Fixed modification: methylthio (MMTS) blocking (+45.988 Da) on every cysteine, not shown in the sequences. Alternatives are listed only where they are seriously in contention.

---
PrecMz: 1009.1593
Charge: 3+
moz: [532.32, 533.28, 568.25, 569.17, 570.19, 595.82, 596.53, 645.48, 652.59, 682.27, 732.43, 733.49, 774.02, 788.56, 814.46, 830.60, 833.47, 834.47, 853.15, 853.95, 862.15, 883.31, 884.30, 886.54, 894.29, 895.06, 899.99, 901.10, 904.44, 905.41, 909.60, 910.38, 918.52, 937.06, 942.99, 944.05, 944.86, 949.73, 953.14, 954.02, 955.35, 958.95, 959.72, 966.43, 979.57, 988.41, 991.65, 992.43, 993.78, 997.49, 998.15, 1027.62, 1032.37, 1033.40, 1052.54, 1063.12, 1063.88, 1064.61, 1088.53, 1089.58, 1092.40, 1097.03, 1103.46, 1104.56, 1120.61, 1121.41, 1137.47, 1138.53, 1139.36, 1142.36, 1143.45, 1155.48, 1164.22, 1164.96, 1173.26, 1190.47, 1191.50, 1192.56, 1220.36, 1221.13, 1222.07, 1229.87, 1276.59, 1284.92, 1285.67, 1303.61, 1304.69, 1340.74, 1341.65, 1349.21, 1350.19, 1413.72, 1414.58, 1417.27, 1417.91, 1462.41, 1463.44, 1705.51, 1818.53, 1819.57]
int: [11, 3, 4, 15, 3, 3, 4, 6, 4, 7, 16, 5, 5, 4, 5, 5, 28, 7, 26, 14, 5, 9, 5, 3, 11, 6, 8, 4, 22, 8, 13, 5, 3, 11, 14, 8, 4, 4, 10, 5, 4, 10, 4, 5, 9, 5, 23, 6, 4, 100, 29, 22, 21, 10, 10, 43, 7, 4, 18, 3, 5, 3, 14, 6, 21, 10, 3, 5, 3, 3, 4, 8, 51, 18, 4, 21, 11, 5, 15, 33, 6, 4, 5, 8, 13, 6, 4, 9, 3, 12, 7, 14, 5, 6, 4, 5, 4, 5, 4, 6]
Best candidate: QAEQELSDAHEQLNELSAQATSISAAKR, probable
Monoisotopic mass: 3024.4748 Da | Source protein: Myosin heavy chain, muscle (BEMITA_LOCUS1370, A0A9P0A0Z4) | Residues whose order the peaks leave open: Q1-A2, Q4-L6, N14-E15, S24-R28
Fragment ions: 532.32 = y(5), 533.28 = y(5) iso1, 569.17 = b(5)-NH3, 570.19 = b(5)-NH3 iso1, 645.48 = y(6), 682.27 = b(6)-NH3, 732.43 = y(7), 733.49 = y(7) iso1, 774.02 = y(15) 2+, 830.60 = y(16) 2+, 833.47 = y(8), 834.47 = y(8) iso1, 883.31 = b(8)-H2O, 894.29 = y(17) 2+, 899.99 = y(25) 3+, 904.44 = y(9), 905.41 = y(9) iso1, 909.60 = b(16)-H2O 2+, 918.52 = b(16) 2+, 942.99 = y(26) 3+, 955.35 = b(9)-NH3, 958.95 = y(18) 2+, 997.49 = b(18) 2+, 1027.62 = y(19) 2+, 1032.37 = y(10), 1033.40 = y(10) iso1, 1052.54 = b(19)-H2O 2+, 1063.12 = y(20) 2+, 1092.40 = b(10)-NH3, 1097.03 = b(20) 2+, 1103.46 = y(11), 1104.56 = y(11) iso1, 1120.61 = y(21) 2+, 1164.22 = y(22) 2+, 1190.47 = y(12), 1191.50 = y(12) iso1, 1220.36 = b(11)-H2O or y(23) 2+, 1303.61 = y(13), 1304.69 = y(13) iso1, 1349.21 = y(25) 2+, 1413.72 = y(26) 2+

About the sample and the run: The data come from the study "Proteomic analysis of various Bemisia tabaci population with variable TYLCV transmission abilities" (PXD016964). Sample species: Bemisia tabaci. The sample: material: whole adult insects; medium: cotton seedlings. Digest: trypsin. Spectra were acquired on LTQ Orbitrap Velos. Low-resolution MS/MS; allow 0.5 m/z on fragment masses.